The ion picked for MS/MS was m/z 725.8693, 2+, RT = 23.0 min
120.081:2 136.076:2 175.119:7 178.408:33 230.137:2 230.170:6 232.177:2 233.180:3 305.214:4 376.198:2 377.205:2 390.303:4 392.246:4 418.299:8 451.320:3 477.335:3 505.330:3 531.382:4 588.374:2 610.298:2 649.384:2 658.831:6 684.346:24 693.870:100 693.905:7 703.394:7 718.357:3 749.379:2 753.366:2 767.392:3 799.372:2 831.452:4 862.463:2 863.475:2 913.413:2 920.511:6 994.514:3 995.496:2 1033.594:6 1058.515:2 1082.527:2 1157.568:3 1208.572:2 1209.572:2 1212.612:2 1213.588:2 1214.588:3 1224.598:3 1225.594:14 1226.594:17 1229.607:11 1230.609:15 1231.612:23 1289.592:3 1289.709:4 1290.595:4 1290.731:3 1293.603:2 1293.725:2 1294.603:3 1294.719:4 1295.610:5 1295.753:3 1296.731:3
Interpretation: [+304.2071]-SLM[+15.9949]DQYFAR
Estimated probability: 0.90
Other candidates: none found
Formula: C58[13C]7H100N14[15N]2O19S
Mass error: -0.4 ppm
Bonds covered: 6 of 8
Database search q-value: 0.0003
Species: Homo sapiens
Residues the ladder does not order: Q5-Y6, F7-A8
Peak identities: 120.08 = imm. F, 136.08 = imm. Y, 175.12 = y1, 305.21 = tag ion, 376.20 = y3-NH3, 392.25 = b1, 477.34 = a2, 505.33 = b2, 684.35 = y5, 693.87 = prec-CH4SO 2+, 703.39 = b4-CH4SO, 749.38 = b4-H2O, 767.39 = b4, 799.37 = y6, 831.45 = b5-CH4SO, 994.51 = b6-CH4SO, 995.50 = y8-CH4SO, 1058.52 = b6

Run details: The analysed material came from Homo sapiens. Experimental condition: strain: HCT116; material: cell lysate; extract: soluble fraction after 48-58 °C heat gradient; multiplexed treatments: water control, O-acetyl-ADP-ribose, ADP-ribose, nicotinamide, NAD, AMP (1 mM each). The protein sample was treated with trypsin for digestion. How were the spectra acquired? On Orbitrap Fusion Lumos, using HCD.